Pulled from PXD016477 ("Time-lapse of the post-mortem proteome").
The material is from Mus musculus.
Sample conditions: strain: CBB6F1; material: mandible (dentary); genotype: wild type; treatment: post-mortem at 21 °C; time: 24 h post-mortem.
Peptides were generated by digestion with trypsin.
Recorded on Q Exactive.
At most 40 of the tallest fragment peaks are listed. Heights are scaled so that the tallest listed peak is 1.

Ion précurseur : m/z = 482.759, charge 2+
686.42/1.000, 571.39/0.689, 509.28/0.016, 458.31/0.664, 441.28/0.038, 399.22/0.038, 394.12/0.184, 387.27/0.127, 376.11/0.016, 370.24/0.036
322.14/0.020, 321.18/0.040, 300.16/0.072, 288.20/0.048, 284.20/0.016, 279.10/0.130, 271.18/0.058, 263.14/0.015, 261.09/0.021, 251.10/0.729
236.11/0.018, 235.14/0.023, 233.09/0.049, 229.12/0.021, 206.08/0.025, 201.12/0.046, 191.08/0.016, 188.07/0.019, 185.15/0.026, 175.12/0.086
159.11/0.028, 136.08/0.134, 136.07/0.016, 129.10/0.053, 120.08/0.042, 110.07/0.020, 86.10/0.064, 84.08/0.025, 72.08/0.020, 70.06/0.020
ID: DYDIAVLR
Estimated confidence: very high, 99%
Elemental formula: C43H69N11O14
Monoisotopic mass: 963.5025 Da
Share of listed intensity explained: 90%
Backbone bonds with an ion: 6 of 7
Protein: Coagulation factor X (F10, O88947)
Position in protein: 317-324
Peptide ends: one end was not made by the enzyme
Order taken from the database: D1-Y2
Fragment ions:
686.42/1.000 = y6, 571.39/0.689 = y5, 509.28/0.016 = none, 458.31/0.664 = y4, 441.28/0.038 = y4-NH3, 399.22/0.038 = int. DIAV, 394.12/0.184 = b3, 387.27/0.127 = y3, 376.11/0.016 = b3-H2O, 370.24/0.036 = y3-NH3
322.14/0.020 = none, 321.18/0.040 = none, 300.16/0.072 = int. DIA, 288.20/0.048 = y2, 284.20/0.016 = int. IAV, 279.10/0.130 = b2, 271.18/0.058 = y2-NH3, 263.14/0.015 = none, 261.09/0.021 = b2-H2O, 251.10/0.729 = a2
236.11/0.018 = none, 235.14/0.023 = none, 233.09/0.049 = none, 229.12/0.021 = int. DI, 206.08/0.025 = none, 201.12/0.046 = int. DI-CO, 191.08/0.016 = none, 188.07/0.019 = none, 185.15/0.026 = none, 175.12/0.086 = y1
159.11/0.028 = none, 136.08/0.134 = imm(Y), 136.07/0.016 = none, 129.10/0.053 = none, 120.08/0.042 = none, 110.07/0.020 = none, 86.10/0.064 = imm(L/I), 84.08/0.025 = none, 72.08/0.020 = imm(V), 70.06/0.020 = none